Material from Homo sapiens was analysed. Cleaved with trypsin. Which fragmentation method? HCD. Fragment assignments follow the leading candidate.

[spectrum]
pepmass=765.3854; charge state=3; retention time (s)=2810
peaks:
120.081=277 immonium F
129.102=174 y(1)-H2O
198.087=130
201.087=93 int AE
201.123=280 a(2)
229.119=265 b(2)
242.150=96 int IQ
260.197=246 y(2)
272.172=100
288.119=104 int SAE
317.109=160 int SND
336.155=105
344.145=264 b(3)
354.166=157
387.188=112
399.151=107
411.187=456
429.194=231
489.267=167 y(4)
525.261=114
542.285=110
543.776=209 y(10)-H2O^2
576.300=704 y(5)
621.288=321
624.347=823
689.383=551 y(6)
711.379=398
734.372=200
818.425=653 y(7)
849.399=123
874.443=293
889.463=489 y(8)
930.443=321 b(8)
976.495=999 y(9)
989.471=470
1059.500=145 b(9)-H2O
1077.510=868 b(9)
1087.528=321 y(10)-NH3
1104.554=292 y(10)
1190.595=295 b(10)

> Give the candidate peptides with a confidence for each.
#1 VEDLKTEDFIQSAEISNDLK (99%)